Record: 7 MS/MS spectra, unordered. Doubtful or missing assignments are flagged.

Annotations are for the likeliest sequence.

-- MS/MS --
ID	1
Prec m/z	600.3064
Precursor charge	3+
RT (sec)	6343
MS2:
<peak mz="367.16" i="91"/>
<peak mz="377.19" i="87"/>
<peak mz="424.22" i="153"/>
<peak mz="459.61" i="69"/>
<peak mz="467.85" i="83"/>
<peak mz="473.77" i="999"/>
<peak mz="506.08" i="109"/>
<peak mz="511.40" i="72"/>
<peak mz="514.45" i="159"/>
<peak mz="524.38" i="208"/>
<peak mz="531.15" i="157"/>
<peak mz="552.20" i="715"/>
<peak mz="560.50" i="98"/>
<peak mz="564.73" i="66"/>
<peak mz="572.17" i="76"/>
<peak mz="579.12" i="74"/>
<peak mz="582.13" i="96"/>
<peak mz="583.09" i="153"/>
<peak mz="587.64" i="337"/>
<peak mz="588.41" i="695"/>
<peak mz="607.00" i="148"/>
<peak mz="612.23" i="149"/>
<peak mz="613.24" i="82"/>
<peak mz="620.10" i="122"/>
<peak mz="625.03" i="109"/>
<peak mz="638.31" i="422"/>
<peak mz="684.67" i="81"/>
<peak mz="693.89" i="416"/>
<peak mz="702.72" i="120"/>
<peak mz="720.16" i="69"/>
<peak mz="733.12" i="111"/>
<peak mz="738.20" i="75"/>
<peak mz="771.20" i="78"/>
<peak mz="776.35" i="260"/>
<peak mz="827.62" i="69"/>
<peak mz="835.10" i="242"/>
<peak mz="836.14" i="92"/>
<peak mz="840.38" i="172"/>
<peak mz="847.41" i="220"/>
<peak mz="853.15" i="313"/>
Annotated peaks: 625.03 (y(5)), 738.20 (y(6)), 853.15 (y(7)), 377.19 (b(1)), 620.10 (b(4)), 733.12 (b(5)), 847.41 (b(6)), 473.77 (b(7)^2), 587.64 (b(9)^2), 638.31 (b(10)^2), 702.72 (b(11)^2), 776.35 (b(12)^2), 840.38 (b(13)^2), 506.08 (y(4)-18), 607.00 (y(5)-18), 720.16 (y(6)-18), 693.89 (b(11)-18^2), 531.15 (b(8)^2 or b(3)-18)
Matches: {"(+229.16)-FDGALNVDLTEFQT": "99%"}
Molecular formula: C78[13C]4H124N17[15N]O27
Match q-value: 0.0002

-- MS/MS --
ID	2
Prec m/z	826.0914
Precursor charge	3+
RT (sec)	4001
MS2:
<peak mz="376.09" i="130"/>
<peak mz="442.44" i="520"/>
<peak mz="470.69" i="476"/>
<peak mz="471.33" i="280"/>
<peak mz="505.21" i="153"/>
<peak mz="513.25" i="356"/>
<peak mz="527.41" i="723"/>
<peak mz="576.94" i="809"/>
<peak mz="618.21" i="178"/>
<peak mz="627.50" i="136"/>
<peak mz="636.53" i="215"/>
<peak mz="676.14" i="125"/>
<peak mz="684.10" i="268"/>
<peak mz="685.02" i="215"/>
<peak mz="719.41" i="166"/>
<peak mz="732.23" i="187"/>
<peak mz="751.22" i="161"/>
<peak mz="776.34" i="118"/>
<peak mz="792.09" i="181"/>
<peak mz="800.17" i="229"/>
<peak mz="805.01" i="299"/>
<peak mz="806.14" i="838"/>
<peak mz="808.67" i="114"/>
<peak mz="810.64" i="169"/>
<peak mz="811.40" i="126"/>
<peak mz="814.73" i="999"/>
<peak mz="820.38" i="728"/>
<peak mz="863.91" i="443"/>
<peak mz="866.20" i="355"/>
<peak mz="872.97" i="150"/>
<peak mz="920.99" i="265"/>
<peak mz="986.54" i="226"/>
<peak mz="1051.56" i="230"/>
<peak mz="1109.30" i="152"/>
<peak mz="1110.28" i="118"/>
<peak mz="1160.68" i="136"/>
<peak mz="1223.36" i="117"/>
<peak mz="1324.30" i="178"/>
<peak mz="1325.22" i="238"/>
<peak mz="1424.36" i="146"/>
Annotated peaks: no assignments
Matches: no confident match

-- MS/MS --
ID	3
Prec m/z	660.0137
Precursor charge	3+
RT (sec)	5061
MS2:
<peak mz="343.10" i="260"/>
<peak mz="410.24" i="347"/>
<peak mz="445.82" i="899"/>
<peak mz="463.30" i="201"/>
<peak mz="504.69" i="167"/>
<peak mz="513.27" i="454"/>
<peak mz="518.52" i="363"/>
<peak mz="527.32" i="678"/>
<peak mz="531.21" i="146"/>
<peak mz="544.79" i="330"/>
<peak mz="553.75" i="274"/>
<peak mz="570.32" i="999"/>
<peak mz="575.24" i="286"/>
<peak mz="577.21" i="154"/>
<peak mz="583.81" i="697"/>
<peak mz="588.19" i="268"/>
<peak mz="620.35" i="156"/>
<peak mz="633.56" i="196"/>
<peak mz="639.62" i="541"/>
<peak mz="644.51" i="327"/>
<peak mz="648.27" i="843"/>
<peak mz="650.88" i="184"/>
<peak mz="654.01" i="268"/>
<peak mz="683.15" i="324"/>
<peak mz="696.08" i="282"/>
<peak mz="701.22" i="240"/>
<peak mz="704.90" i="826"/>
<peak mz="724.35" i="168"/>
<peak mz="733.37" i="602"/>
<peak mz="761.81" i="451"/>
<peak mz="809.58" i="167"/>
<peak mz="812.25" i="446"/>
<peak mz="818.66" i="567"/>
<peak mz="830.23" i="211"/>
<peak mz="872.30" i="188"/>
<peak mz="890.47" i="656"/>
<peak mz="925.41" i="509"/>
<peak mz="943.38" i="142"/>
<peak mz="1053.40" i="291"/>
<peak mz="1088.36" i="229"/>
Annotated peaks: no assignments
Matches: unassigned

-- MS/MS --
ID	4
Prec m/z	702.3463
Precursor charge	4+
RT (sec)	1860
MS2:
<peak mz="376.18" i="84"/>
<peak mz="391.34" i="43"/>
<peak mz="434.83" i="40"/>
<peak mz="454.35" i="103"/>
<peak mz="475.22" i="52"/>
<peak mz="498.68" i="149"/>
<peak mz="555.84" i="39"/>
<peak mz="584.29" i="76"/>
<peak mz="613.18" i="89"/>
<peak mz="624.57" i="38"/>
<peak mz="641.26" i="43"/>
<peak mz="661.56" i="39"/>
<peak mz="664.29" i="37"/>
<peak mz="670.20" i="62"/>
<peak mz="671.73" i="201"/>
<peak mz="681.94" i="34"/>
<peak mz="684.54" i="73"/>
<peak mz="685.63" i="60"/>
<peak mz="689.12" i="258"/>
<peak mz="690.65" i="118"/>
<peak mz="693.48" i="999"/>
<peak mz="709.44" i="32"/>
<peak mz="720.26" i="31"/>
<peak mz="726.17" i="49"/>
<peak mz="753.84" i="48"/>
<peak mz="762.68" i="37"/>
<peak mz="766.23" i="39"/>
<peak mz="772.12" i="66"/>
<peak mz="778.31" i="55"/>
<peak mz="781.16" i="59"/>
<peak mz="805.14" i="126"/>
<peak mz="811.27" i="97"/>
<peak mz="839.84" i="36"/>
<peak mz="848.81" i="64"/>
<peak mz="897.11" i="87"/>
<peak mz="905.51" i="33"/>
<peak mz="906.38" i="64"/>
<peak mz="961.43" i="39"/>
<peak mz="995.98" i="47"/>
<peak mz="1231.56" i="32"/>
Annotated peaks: no assignments
Matches: no peptide assigned

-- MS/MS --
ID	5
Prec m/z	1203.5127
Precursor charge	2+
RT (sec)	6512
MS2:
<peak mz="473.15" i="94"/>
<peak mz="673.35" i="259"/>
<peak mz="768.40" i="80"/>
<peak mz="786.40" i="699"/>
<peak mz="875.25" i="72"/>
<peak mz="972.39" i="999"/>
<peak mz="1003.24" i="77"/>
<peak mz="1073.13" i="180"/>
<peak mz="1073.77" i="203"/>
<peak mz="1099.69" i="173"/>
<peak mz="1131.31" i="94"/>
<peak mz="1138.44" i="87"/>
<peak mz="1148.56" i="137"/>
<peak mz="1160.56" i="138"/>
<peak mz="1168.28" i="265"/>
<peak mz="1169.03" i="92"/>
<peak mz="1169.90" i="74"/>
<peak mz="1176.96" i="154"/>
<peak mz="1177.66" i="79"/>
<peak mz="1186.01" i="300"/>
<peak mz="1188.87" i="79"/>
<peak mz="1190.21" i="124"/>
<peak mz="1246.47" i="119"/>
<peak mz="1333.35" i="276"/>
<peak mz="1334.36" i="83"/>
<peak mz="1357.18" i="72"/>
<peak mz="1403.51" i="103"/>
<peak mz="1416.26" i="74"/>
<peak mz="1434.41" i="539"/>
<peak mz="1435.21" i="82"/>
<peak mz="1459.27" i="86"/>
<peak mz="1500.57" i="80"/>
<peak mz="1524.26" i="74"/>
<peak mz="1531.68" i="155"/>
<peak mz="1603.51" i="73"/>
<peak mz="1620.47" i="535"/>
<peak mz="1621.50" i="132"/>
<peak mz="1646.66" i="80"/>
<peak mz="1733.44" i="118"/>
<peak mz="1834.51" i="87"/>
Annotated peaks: 473.15 (y(5)), 875.25 (y(9)), 1003.24 (y(10)), 1131.31 (y(11)), 1246.47 (y(12)), 1333.35 (y(13)), 1434.41 (y(14)), 1620.47 (y(15)), 1733.44 (y(16)), 1834.51 (y(17)), 673.35 (b(4)), 786.40 (b(5)), 972.39 (b(6)), 1073.77 (b(7)), 1160.56 (b(8)), 1403.51 (b(10)), 1531.68 (b(11)), 1646.66 (b(12)), 1416.26 (y(14)-18), 1603.51 (y(15)-17), 768.40 (b(5)-18), 1334.36 (y(13)+i), 1621.50 (y(15)+i)
Matches: {"(+229.16)-DNLTLWTSDQQDDDGGEGN(-17.03)N": "35%", "(+229.16)-DNLTLWTSDQQDDDGGEGNN(-17.03)": "35%", "something unlisted": "30%"}
The fragments leave the site open.

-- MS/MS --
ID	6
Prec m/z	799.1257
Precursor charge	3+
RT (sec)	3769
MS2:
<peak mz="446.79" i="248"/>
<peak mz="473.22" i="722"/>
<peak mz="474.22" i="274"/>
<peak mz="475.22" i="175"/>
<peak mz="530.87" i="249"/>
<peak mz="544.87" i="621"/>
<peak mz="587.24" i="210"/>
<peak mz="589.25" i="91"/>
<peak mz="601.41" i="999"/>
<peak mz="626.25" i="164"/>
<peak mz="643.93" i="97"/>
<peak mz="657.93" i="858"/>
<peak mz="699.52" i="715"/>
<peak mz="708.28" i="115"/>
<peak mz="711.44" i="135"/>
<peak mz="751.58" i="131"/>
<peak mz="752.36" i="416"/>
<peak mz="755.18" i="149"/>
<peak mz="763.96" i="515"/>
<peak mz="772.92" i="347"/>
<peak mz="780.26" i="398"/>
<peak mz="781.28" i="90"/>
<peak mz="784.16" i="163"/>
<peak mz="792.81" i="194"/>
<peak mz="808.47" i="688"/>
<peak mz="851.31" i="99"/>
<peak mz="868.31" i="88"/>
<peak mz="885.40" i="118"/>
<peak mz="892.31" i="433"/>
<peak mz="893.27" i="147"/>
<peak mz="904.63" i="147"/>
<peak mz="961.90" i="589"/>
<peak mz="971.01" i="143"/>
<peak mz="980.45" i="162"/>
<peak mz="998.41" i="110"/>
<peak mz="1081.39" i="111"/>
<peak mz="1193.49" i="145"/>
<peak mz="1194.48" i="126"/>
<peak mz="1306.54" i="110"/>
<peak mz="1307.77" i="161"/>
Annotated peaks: 473.22 (y(2)), 780.26 (y(5)), 851.31 (y(6)), 980.45 (y(7)), 1081.39 (y(8)), 1307.77 (y(10)), 752.36 (y(12)^2), 885.40 (y(14)^2), 998.41 (y(16)^2), 626.25 (b(4)), 755.18 (b(5)), 892.31 (b(6)), 446.79 (b(6)^2), 544.87 (b(8)^2), 601.41 (b(9)^2), 657.93 (b(10)^2), 708.28 (b(11)^2), 772.92 (b(12)^2), 808.47 (b(13)^2), 961.90 (b(16)^2), 699.52 (b(11)-18^2), 763.96 (b(12)-18^2), 904.63 (b(15)-18^2), 474.22 (y(2)+i), 781.28 (y(5)+i), 893.27 (b(6)+i)
Matches: {"(+229.16)-VAPEEHPVLLTEAPLN(-17.03)PK(+229.16)": "45%", "something unlisted": "55%"}

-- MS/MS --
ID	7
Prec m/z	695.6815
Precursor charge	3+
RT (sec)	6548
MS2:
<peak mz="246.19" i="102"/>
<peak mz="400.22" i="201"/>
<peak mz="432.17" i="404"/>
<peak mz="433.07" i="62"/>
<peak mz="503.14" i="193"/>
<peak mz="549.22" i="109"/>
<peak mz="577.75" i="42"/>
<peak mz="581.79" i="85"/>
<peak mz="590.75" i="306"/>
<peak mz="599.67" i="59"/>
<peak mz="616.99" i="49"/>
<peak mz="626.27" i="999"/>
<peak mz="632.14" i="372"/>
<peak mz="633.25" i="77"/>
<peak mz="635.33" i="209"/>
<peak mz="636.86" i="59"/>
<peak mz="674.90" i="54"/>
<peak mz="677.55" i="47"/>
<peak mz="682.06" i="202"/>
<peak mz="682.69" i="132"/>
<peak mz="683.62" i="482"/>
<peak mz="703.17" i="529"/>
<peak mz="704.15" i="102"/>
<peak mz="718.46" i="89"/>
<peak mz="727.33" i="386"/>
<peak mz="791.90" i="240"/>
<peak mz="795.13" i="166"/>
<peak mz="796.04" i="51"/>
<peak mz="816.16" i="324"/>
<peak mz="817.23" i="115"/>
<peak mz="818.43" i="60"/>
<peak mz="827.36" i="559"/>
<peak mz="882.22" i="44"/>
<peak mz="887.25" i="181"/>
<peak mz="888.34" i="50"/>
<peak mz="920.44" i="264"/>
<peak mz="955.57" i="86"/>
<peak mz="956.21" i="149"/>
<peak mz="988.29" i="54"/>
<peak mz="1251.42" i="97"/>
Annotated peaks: 246.19 (y(2)), 432.17 (y(3)), 503.14 (y(4)), 632.14 (y(5)), 703.17 (y(6)), 816.16 (y(7)), 887.25 (y(8)), 988.29 (y(9)), 400.22 (b(2)), 682.06 (b(4)), 795.13 (b(5)), 882.22 (b(6)), 549.22 (b(8)^2), 599.67 (b(9)^2), 635.33 (b(10)^2), 727.33 (b(12)^2), 791.90 (b(13)^2), 827.36 (b(14)^2), 920.44 (b(15)^2), 956.21 (b(16)^2), 636.86 (y(12)-18^2), 590.75 (b(9)-18^2), 1251.42 (b(10)-18), 626.27 (b(10)-18^2), 682.69 (b(11)-18^2), 718.46 (b(12)-18^2), 433.07 (y(3)+i), 633.25 (y(5)+i), 704.15 (y(6)+i), 796.04 (b(5)+i), 817.23 (y(7)+i), 888.34 (y(8)+i)
Matches: {"(+229.16)-AVC(+47.98)MLSNTTAIAEAWAR": "90%"}
Molecular formula: C85[13C]4H146N23[15N]O29S2
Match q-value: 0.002

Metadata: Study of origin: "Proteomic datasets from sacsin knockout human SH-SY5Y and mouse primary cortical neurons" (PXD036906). Sample: Mus musculus. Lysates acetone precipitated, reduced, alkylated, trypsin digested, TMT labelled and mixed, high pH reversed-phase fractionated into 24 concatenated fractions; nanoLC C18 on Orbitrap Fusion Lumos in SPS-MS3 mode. Proteolysis: trypsin. Ion dissociation was performed by CID. MS2 resolution: low (0.5 m/z tolerance).